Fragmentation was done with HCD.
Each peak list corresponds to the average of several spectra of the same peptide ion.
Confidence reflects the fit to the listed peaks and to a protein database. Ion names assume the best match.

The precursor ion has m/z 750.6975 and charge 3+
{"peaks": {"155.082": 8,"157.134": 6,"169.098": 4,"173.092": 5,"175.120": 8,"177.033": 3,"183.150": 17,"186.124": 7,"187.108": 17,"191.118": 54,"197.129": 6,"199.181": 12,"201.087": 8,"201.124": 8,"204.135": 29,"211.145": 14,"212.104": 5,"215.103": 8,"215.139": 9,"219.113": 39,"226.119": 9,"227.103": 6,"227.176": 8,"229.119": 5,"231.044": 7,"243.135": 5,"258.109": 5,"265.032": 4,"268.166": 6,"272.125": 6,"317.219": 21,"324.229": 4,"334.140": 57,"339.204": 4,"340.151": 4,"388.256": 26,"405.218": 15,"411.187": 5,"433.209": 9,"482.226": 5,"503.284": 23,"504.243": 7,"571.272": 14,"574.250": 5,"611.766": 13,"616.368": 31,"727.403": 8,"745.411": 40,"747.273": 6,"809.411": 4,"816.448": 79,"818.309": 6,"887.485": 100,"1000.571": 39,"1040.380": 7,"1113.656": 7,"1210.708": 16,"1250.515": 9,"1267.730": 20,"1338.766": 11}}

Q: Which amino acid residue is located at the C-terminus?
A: Lysine (K).

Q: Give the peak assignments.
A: {"y2 +GK": 204.135, "y3 +L": 317.219, "y4 +A": 388.256, "y5 +D": 503.284, "y6 +L": 616.368, "y7 +E": 745.411, "y8 +A": 816.448, "y9 +A": 887.485, "y10 +L": 1000.571, "y11 +L": 1113.656, "y12 +P": 1210.708, "y13 +G": 1267.730, "y14 +A": 1338.766, "b2 +FA": 219.113, "b3 +D": 334.140, "b4 +V": 433.209, "b5 +A": 504.243, "b8 +C(+305.07)AG": 1040.380, "b10 +PL": 1250.515, "y2-H2O": 186.124, "y2-NH3": 187.108, "y7-H2O": 727.403, "a2": 191.118, "a4": 405.218, "int. GP": 155.082, "int. AE-CO": 173.092, "int. PL-CO": 183.150, "int. LL-CO": 199.181, "int. AE": 201.087, "int. LD-CO": 201.124, "int. PL": 211.145, "int. DV": 215.103, "int. EL-CO": 215.139, "int. AGP": 226.119, "int. LL": 227.176, "int. LD": 229.119, "int. EL": 243.135, "int. GPL": 268.166, "int. AAE": 272.125, "int. PLL": 324.229, "int. AGPL": 339.204}

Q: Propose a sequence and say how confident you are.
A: FADVAC(+305.07)AGPLLAAELDALGK - near certain